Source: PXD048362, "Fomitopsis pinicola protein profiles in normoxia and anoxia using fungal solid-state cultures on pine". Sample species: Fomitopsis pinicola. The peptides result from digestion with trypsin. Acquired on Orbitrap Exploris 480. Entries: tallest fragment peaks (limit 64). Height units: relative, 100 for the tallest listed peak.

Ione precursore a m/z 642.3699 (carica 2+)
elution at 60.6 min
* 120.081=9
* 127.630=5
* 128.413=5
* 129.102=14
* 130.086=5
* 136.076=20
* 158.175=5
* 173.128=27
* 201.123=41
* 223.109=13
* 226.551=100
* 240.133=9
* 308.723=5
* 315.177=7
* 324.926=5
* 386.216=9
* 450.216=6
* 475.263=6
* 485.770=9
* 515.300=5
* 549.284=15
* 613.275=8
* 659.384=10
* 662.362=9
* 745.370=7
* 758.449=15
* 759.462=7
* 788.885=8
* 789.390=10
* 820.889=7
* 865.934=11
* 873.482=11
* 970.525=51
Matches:
1. TVIPDVAINSVR (prob. 0.99)
Modifications: none
Elemental formula: C56H98N16O18
Calculated monoisotopic mass: 1282.7245 Da
Precursor mass error: +0.6 ppm
Share of listed intensity explained: 36%
Cleavages seen: 6 of 11
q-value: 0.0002
Source protein: Isocitrate dehydrogenase [NAD] subunit 2, mitochondrial (FOMPIDRAFT_1022325, S8EFI1)
Location: 88-99
Neutral mass: 1282.725 Da
Residues the ladder does not order: T1-V2, A7-I8, N9-R12
Fragment assignments: 970.525 y9, 201.123 b2, 173.128 a2, 758.449 y7, 873.482 y8, 659.384 y6, 485.770 y9^2+, 475.263 y4